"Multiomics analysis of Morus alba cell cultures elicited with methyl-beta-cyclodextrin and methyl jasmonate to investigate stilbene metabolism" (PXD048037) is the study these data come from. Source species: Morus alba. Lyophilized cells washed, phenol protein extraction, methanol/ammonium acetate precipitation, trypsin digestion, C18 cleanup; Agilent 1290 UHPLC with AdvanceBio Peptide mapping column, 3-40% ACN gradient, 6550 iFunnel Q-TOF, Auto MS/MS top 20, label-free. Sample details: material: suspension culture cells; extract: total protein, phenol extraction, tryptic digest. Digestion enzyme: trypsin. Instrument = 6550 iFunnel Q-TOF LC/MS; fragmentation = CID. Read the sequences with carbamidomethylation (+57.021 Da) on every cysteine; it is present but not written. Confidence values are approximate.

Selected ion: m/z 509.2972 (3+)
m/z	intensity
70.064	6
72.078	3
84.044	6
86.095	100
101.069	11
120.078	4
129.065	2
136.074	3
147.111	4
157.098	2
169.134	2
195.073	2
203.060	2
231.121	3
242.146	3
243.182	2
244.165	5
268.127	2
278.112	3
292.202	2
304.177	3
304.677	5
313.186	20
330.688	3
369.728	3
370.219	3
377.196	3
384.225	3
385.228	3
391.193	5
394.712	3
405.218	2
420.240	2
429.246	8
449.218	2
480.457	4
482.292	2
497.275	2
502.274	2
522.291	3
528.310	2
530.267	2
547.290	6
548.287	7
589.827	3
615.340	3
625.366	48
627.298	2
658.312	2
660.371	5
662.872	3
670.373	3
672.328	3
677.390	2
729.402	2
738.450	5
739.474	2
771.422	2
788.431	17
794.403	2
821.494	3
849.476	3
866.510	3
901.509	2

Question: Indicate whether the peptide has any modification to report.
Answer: None to report.

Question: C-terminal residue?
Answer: Lysine, symbol K.

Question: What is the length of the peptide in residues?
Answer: A total of 14 residues.

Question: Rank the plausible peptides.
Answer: IGVNYLQLPVNAPK
How sure: 99%
Competing matches: n/a

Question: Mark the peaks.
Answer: 70.064: imm P, 72.078: imm V, 84.044: imm Q-NH3, 86.095: imm L/I, 101.069: imm Q, 136.074: imm Y, 147.111: y1, 157.098: internal GV, 244.165: y2, 278.112: internal NY, 304.677: y6-NH3 2+, 313.186: y6 2+, 369.728: y7 2+, 384.225: b4, 429.246: y4, 528.310: y5, 530.267: b5-NH3, 547.290: b5, 625.366: y6, 660.371: b6, 738.450: y7, 788.431: b7, 849.476: y8-NH3, 866.510: y8, 901.509: b8

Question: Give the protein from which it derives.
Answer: Catalase (A0A6G8IRL7), residues 356 to 369.

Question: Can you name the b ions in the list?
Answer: b4, b5, b6, b7 and b8.

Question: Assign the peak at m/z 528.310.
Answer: m/z 528.310: y5, the last 5 residues (VNAPK), charge 1+.